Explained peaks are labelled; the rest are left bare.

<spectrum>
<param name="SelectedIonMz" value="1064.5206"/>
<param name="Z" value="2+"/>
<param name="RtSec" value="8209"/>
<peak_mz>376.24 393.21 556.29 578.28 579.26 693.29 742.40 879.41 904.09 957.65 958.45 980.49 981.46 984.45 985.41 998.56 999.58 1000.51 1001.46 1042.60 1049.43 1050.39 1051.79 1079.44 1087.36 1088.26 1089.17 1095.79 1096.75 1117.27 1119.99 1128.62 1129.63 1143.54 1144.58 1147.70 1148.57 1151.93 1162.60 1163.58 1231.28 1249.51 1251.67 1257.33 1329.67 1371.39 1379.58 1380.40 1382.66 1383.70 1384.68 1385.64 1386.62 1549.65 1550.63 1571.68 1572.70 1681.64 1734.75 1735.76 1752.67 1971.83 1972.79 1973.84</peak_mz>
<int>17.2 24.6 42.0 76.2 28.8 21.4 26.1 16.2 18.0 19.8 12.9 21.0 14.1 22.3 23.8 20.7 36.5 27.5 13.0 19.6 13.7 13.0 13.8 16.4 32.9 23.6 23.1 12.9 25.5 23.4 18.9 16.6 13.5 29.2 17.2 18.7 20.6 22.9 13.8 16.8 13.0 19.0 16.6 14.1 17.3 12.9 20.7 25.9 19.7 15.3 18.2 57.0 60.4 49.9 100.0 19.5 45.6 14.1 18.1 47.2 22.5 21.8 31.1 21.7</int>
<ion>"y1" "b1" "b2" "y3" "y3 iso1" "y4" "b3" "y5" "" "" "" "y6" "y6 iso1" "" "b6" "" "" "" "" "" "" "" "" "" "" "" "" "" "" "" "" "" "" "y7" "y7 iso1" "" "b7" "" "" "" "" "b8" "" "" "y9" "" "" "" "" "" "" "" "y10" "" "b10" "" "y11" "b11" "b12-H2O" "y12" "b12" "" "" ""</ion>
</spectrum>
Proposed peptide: [+229.1629]-YYWGGQ[+0.9840]YTWDMAK[+229.1629]
Certainty: fairly high, 95%
Chemical formula: C96[13C]8H140N18[15N]2O26S
Share of listed intensity explained: 45%
Bond coverage: 11 of 12
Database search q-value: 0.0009
From protein: Fibrinogen beta chain (FGB, P02675)
Residues: 446-458
Neutral mass: 2127.027 Da
Stretches of unproven order: G5-Q6

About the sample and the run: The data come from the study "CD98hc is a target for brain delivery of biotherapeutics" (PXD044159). Organism(s): Homo sapiens. Peptides were generated by digestion with trypsin. Note that the data were acquired on Orbitrap Fusion with CID fragmentation. Low-resolution MS/MS; allow 0.5 m/z on fragment masses.